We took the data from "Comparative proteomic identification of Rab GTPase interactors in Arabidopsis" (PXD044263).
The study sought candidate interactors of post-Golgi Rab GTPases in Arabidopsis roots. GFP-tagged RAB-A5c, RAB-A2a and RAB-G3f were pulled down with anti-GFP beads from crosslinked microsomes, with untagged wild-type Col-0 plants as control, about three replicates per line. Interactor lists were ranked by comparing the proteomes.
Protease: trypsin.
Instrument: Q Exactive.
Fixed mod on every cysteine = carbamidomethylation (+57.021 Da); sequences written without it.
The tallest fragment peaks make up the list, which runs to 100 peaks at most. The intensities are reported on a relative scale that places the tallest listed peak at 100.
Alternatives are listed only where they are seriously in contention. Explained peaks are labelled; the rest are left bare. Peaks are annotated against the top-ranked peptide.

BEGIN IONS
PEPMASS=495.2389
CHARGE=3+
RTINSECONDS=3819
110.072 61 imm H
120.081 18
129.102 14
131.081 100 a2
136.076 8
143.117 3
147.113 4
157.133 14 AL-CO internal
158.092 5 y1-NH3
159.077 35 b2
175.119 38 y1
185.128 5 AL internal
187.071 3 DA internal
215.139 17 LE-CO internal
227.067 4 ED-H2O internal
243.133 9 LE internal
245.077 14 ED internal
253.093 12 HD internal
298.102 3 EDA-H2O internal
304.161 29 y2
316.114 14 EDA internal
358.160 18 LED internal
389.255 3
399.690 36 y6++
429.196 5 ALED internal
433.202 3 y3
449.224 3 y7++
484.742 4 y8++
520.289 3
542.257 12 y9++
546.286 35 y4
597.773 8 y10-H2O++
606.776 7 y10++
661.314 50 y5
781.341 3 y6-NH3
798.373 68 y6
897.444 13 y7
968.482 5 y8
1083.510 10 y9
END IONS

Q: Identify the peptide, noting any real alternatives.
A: SALEDAVHDLEER [99%]

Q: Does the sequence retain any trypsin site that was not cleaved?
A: None.

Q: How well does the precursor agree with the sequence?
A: By calculation the m/z is 495.2390, which means an error of -0.1 ppm.

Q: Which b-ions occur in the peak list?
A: b2.